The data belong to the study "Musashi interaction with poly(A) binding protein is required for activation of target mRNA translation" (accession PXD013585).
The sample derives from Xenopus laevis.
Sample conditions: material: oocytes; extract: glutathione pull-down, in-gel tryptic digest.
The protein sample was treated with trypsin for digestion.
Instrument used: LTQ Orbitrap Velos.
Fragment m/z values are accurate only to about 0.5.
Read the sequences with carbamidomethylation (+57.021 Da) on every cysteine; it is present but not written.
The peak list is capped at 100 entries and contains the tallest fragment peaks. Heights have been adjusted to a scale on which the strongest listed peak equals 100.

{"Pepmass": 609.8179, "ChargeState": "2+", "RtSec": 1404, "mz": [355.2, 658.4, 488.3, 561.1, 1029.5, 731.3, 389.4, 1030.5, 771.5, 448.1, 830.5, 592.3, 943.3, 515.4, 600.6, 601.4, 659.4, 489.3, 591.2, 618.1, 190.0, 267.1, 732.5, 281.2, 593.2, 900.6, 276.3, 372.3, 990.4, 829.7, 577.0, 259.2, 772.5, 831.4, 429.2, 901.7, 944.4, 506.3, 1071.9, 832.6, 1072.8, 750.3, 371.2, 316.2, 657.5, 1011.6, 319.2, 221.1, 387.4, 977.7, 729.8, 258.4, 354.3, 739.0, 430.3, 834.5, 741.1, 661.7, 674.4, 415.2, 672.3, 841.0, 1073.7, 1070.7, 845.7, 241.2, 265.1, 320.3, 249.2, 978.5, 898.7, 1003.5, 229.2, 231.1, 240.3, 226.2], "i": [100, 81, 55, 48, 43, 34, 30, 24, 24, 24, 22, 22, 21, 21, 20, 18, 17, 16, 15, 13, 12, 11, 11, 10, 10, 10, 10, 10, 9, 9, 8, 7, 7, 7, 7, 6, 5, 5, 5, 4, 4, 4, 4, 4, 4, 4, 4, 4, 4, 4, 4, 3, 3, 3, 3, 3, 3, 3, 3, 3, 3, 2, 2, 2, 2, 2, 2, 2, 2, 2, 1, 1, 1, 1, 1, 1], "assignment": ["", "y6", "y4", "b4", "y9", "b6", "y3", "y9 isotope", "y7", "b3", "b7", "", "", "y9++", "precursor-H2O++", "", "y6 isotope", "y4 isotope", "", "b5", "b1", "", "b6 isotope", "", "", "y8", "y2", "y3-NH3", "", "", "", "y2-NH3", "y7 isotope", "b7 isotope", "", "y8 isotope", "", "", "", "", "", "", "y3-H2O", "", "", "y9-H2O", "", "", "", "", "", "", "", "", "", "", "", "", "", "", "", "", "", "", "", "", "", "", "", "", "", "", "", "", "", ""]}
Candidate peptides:
* (+42.01)-M(+15.99)EEIGIVIEK - 0.99
Elemental formula: C53H91N11O19S
Neutral mass: 1217.621 Da
Order not fixed by the main ion series: E9-K10